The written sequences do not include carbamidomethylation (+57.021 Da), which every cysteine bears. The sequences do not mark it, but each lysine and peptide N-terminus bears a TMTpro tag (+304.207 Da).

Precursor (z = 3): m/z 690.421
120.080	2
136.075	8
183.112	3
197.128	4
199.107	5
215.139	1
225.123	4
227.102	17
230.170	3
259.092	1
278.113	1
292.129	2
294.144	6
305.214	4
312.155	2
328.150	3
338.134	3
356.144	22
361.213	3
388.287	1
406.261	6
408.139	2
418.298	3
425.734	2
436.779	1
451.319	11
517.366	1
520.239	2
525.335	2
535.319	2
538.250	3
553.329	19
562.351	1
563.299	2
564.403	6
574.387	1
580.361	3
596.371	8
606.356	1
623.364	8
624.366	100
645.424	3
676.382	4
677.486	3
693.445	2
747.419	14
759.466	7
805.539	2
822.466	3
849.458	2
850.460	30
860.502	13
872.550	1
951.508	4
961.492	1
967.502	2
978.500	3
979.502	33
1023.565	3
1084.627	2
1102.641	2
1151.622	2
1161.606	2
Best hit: EELALYQIQLLK, very strong, 99%
PTMs: only the fixed ones | Molecular formula: C84[13C]14H163N17[15N]4O26 | Monoisotopic mass: 2068.2429 Da | Matched intensity: 19% | Bond coverage: 10 of 11 | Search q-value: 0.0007 | Order not fixed by the main ion series: E1-E2
Peaks accounted for: {"imm(Y)": 136.075, "cleaved tag": 305.214, "a(1)": 406.261, "y(1)": 451.319, "b(2)": 563.299, "y(2)": 564.403, "b(3)": 676.382, "y(3)": 677.486, "b(4)": 747.419, "y(4)": 805.539, "b(5)": 860.502, "b(6)": 1023.565, "b(7)": 1151.622}

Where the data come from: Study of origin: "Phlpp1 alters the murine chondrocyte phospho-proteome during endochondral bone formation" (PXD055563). Organism of origin: Mus musculus. Experimental condition: material: chondrocytes; extract: total protein (unenriched); fraction: 11. Protease: trypsin. The experiment used Orbitrap Fusion Lumos as its mass spectrometer.